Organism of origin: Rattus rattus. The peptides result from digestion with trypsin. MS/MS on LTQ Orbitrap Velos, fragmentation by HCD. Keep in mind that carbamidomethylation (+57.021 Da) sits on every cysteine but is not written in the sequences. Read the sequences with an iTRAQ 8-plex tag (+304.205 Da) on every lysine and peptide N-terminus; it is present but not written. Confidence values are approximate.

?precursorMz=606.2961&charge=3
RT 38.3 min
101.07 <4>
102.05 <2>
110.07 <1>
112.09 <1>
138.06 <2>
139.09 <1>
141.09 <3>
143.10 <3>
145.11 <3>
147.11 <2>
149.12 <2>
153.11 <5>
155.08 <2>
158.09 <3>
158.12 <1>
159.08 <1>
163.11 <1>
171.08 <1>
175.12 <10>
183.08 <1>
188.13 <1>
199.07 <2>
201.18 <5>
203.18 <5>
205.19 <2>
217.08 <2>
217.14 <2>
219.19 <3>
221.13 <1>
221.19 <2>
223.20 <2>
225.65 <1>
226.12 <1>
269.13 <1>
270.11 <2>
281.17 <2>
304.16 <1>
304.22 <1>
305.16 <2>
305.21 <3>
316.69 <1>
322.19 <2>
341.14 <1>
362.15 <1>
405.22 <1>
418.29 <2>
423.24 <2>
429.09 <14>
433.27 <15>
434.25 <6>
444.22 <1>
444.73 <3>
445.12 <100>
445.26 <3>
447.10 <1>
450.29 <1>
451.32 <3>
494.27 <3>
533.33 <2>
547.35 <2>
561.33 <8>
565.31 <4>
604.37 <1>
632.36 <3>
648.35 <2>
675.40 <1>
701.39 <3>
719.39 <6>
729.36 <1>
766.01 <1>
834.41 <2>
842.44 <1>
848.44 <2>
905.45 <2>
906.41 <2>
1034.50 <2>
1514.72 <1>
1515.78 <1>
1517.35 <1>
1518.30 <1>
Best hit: QQASEADAM[Oxidation]AATFR (secure)
PTMs: oxidation on M9 | Molecular formula: C68[13C]7H121N22[15N]O27S | Monoisotopic mass: 1815.8728 Da | Bond coverage: 11 of 13 | From protein: Galactose-1-phosphate uridylyltransferase (Galt, P43424) | Observed mass: 1815.866 Da | Order not fixed by the main ion series: A6-D7, A8-M9
Identified fragments: [(175.12, "y1"), (322.19, "y2"), (423.24, "y3"), (494.27, "y4"), (565.31, "y5"), (433.27, "b1"), (561.33, "b2"), (632.36, "b3"), (719.39, "b4"), (848.44, "b5"), (1034.50, "b7"), (158.09, "y1-NH3"), (305.16, "y2-NH3"), (405.22, "y3-H2O"), (648.35, "y6-CH4SO"), (834.41, "y8-CH4SO"), (905.45, "y9-CH4SO"), (701.39, "b4-H2O"), (533.33, "a2"), (604.37, "a3"), (101.07, "imm(Q)"), (102.05, "imm(E)"), (112.09, "imm(R-NH3)")]